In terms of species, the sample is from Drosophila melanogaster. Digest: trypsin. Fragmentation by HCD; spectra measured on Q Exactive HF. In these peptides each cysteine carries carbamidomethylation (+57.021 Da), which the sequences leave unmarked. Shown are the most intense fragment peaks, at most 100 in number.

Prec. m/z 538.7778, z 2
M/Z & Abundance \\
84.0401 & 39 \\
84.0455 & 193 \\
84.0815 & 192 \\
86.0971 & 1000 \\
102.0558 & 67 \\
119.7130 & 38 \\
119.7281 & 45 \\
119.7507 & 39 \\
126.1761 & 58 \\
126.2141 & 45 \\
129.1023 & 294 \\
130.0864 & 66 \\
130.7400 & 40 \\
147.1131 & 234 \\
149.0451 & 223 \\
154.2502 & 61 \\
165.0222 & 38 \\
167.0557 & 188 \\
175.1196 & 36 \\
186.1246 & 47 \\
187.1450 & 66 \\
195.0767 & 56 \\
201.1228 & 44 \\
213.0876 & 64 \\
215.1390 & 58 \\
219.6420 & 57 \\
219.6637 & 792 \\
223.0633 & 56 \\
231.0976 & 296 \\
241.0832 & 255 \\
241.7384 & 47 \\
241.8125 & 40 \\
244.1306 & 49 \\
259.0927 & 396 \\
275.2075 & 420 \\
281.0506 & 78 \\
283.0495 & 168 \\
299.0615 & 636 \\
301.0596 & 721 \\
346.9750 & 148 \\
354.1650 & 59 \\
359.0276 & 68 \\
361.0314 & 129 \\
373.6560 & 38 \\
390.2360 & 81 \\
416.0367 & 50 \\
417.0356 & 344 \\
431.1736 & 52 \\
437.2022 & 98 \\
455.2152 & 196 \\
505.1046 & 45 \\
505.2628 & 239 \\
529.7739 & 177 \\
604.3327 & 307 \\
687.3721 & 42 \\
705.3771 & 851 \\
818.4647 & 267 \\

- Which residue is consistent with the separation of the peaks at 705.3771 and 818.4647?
  The spacing comes out at 113.0876. That corresponds to leucine or isoleucine (L/I), residue mass 113.0841.

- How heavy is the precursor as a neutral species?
  By the relation M = (m/z − 1.00728) × 2, M is 1075.541 Da.

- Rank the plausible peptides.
  EEITVDDKK - 0.99

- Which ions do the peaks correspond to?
  y(1) at 147.1131, y(2) at 275.2075, y(3) at 390.2360, y(4) at 505.2628, y(5) at 604.3327, y(6) at 705.3771, y(7) at 818.4647, b(2) at 259.0927, y(1)-H2O at 129.1023, y(1)-NH3 at 130.0864, y(4)-H2O 2+ at 244.1306, y(6)-H2O at 687.3721, b(2)-H2O at 241.0832, b(3)-H2O at 354.1650, b(4)-H2O at 455.2152, a(1) at 102.0558, a(2) at 231.0976, precursor-H2O 2+ at 529.7739, int(IT-CO) at 187.1450, int(TV) at 201.1228, int(IT) at 215.1390, Imm-E-H2O at 84.0455, Imm-K-NH3 at 84.0815, Imm-L/I at 86.0971

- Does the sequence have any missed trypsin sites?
  The count is 1, after K8.

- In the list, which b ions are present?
  b2.

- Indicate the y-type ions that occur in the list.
  y1, y2, y3, y4, y5, y6 and y7.